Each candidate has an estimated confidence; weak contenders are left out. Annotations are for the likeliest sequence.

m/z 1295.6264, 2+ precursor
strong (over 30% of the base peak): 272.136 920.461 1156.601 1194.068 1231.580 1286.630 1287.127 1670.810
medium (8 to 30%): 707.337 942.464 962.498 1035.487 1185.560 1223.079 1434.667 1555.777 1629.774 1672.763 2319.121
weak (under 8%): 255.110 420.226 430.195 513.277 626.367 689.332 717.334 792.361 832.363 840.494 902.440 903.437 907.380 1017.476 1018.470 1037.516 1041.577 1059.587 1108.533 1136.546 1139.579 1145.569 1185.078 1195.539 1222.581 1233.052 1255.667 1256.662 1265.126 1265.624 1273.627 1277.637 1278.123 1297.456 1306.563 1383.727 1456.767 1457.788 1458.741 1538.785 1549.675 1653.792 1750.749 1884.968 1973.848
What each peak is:
b2-NH3+	255.110
b2+	272.136
int LSND	430.195
b5+	513.277
b6+	626.367
y7-H2O+	689.332
y7+	707.337
y16++	832.363
b8+	840.494
y9-H2O+	902.440
y9-NH3+	903.437
y9+	920.461
b18++	942.464
y10-H2O+	1017.476
y10-NH3+	1018.470
y10+	1035.487
b10+	1041.577
b22++	1136.546
b11-NH3+	1139.579
b11+	1156.601
b23-H2O++	1185.078
b23-NH3++	1185.560
b23++	1194.068
b24++	1222.581
b24++ M+1	1223.079
b12+	1255.667
b12+ M+1	1256.662
parent-H2O++	1286.630
parent-NH3++	1287.127
b13+	1383.727
y14+	1434.667
y15+	1549.675
b15+	1555.777
b16-NH3+	1653.792
b16+	1670.810
y17+	1750.749
y23+	2319.121
Putative IDs:
- RDGLALTLSNDVQGDDGRPAYGDGK	99%
Intensity explained: 78%
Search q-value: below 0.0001
Measured neutral mass: 2589.238 Da

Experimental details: The sample was obtained from Bombyx mori. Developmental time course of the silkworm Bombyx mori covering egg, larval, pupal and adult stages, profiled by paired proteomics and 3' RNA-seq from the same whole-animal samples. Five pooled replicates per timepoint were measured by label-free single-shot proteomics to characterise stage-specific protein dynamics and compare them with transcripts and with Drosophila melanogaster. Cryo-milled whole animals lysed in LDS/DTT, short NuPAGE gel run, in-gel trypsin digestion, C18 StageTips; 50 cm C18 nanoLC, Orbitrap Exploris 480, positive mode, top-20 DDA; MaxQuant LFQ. Sample details: material: whole animal; time: pupa, day 3 post-pupation; stage: pupa. Digested with trypsin. Mass spectrometer: Orbitrap Exploris 480. Fragmentation method: HCD.